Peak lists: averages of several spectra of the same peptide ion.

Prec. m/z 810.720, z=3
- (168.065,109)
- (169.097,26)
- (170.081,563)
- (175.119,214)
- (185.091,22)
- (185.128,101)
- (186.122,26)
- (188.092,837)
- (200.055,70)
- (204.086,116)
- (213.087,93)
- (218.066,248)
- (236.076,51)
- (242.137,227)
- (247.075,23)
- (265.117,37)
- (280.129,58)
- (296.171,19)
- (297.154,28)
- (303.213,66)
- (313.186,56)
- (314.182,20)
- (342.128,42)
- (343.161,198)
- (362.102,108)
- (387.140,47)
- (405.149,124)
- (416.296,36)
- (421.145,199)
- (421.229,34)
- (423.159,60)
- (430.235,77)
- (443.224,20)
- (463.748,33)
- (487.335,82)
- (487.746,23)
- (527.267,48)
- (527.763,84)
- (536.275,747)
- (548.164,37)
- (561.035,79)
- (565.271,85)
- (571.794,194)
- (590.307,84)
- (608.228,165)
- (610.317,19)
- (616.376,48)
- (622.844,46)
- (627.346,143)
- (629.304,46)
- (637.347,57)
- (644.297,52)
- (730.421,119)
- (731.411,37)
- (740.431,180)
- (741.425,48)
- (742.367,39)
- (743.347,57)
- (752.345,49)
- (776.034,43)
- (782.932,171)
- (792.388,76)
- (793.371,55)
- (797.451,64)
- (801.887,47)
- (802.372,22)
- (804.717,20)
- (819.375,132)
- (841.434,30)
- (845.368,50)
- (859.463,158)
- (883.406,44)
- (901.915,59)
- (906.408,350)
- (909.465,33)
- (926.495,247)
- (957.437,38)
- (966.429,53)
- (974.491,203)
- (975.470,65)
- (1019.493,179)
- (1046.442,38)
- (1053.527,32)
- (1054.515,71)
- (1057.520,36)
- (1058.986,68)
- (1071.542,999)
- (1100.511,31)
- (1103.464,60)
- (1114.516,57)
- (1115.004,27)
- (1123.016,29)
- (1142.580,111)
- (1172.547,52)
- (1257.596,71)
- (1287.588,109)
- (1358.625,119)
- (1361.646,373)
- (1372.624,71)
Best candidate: AIQK(+58.01)ELGEMDDAPDENEALKR
Reliability: near certain, 99%
Mods: carboxymethylation on K4
Calculated mass: 2429.1380 Da
Backbone bonds with an ion: 18 of 20
Source protein: Lon protease (lon, P0A9M0)
Annotated peaks:
mz,ion
175.119,y(1)
303.213,y(2)
416.296,y(3)
487.335,y(4)
616.376,y(5)
730.421,y(6)
859.463,y(7)
430.235,y(7)^2+
974.491,y(8)
487.746,y(8)^2+
1071.542,y(9)
536.275,y(9)^2+
1142.580,y(10)
571.794,y(10)^2+
1257.596,y(11)
629.304,y(11)^2+
1372.624,y(12)
752.345,y(13)^2+
845.368,y(15)^2+
901.915,y(16)^2+
966.429,y(17)^2+
185.128,b(2)
313.186,b(3)
421.229,y(7)-H2O^2+
1053.527,y(9)-H2O
1054.515,y(9)-NH3
527.267,y(9)-H2O^2+
527.763,y(9)-NH3^2+
1114.516,y(19)-H2O^2+
1115.004,y(19)-NH3^2+
610.317,b(5)-H2O
909.465,b(8)-H2O
804.717,prec-H2O^3+
342.128,internal PDE
362.102,internal MDD
731.411,y(6) iso1

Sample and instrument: Organism of origin: Escherichia coli. Dissociation method: HCD.